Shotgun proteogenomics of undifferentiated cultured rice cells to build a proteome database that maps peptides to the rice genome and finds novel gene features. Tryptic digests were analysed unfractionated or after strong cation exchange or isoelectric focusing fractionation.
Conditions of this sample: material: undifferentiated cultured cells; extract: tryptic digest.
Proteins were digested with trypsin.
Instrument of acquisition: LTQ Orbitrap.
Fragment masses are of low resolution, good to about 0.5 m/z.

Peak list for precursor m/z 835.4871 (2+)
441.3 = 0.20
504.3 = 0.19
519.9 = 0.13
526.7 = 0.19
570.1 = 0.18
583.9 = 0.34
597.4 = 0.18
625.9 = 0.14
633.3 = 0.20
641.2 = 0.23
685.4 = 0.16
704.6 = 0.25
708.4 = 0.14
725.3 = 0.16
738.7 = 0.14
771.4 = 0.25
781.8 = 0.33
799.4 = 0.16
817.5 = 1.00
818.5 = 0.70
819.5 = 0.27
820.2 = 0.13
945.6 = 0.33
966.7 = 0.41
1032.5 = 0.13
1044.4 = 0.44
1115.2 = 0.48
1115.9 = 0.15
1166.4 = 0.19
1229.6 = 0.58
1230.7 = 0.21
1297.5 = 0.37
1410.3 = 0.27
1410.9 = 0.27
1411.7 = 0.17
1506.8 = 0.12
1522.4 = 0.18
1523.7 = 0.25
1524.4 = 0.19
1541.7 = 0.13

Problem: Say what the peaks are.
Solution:
504.3	y4+
633.3	y5+ +E
704.6	y6+ +A
817.5	y7+ +I
945.6	y8+ +Q
1044.4	y9+ +V
1115.9	y10+ +A
1229.6	y11+ +N
1541.7	y15+
771.4	y15++
441.3	b5+
725.3	b8+ +NAV
966.7	b10+ +QI
583.9	b12++ +AE
1297.5	b13+ +M
1410.9	b14+ +L
1523.7	b15+ +L
799.4	y7-H2O+
708.4	b8-NH3+
1506.8	b15-NH3+
1230.7	y11+ M+1

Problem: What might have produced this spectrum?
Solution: KGAALNAVQIAEMLLK (prob. 99%)